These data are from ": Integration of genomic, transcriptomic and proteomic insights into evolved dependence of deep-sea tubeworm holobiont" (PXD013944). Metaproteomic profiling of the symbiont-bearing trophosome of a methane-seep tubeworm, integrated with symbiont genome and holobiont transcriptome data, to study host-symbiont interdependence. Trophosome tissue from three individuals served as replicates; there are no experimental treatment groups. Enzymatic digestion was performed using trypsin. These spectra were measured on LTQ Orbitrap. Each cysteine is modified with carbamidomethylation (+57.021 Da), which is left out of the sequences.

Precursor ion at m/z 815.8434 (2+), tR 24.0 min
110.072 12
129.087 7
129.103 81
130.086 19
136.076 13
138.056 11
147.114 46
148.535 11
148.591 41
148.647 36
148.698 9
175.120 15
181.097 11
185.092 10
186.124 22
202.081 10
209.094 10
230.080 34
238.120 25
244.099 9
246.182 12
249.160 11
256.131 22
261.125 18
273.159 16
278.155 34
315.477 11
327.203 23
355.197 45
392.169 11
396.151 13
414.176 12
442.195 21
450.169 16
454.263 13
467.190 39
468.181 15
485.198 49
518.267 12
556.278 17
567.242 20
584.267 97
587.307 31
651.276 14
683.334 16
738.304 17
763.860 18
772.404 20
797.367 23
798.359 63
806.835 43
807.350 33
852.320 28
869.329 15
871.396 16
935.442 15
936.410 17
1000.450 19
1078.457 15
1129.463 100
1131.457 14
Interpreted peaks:
y1 +K	147.11
y2 +M	278.16
y5 +EED	651.28
y6 +S	738.30
y9 +PYM	1129.46
b2 +DN	230.08
y1-H2O	129.10
y1-NH3	130.09
y7-NH3	852.32
b5-NH3	485.20
a2	202.08
parent-H2O^2	806.84
SGK internal	273.16
PYM internal	392.17
Y immonium	136.08
Peptide: DNSGKPYMSEEDMK [99%]
Elemental formula: C66H103N17O27S2
Theoretical neutral mass: 1629.6651 Da
Mass error: +4.4 ppm
Backbone bonds with an ion: 6 of 13
Measured neutral mass: 1629.672 Da